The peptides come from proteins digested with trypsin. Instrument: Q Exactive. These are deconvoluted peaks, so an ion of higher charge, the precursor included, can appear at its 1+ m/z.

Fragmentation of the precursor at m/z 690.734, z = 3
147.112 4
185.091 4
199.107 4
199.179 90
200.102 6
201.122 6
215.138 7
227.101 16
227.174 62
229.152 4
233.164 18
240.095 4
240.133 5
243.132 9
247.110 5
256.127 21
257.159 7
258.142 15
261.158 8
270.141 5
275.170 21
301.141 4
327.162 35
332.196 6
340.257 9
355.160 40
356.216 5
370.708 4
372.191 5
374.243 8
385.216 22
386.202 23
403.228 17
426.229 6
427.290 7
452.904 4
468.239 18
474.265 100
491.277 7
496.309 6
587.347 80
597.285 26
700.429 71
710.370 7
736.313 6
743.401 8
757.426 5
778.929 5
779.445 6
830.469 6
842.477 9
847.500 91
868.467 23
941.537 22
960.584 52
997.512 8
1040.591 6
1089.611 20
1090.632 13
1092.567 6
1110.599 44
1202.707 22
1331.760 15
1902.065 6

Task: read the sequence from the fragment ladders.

Precursor m/z 690.734, charge 3+, neutral mass 2069.180 Da.

y ions read from the C-terminal end; the starting point is water plus a proton (19.018):
y1 147.112: +128.094 = K
y2 275.170: +128.058 = Q
y3 403.228: +128.058 = Q
y4 474.265: +71.037 = A
y5 587.347: +113.082 = L/I
y6 700.429: +113.082 = L/I
y7 847.500: +147.071 = F
y8 960.584: +113.084 = L/I
y9 1089.611: +129.027 = E
y10 1202.707: +113.096 = L/I
MH+ minus the last y ion: 867.48 = residues not identified by this step

b ladder as read from the N-terminus, with a proton (1.007) as the base:
b2 227.174: +226.167 = tentatively L/I + L/I
b3 340.257: +113.083 = L/I
b4 427.290: +87.033 = S
b? 868.467: +441.177 = residues not identified by this step
b? 1110.599: +242.132 = perhaps E + L/I, or K + N (order unknown)

So far the sequence reads {226.167}LS{441.177}LELFLLAQQK, with masses in place of the unread parts. I and L are not distinguished.

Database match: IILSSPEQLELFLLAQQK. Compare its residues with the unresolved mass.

Gap 226.167 -> II (226.168)
Gap 441.177 -> SPEQ (441.186)
Its calculated mass is 2069.177 Da, and the precursor gives 2069.180.

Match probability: 99%
Marked peaks: 147.112 (y1); 275.170 (y2); 403.228 (y3); 474.265 (y4); 587.347 (y5); 700.429 (y6); 847.500 (y7); 960.584 (y8); 1089.611 (y9); 1202.707 (y10); 778.929 (y13(2+)); 227.174 (b2); 340.257 (b3); 427.290 (b4); 868.467 (b8); 1110.599 (b10); 257.159 (y2-H2O); 258.142 (y2-NH3); 385.216 (y3-H2O); 386.202 (y3-NH3); 830.469 (y7-NH3); 496.309 (b5-H2O); 199.179 (a2); 185.091 (int. SP); 199.107 (int. PE-CO); 200.102 (int. AQ); 201.122 (int. LS); 215.138 (int. LE-CO); 227.101 (int. PE); 233.164 (int. LF-CO); 243.132 (int. LE); 261.158 (int. LF); 355.160 (int. PEQ); 356.216 (int. LEL); 374.243 (int. LFL); 468.239 (int. PEQL); 597.285 (int. PEQLE); 710.370 (int. PEQLEL)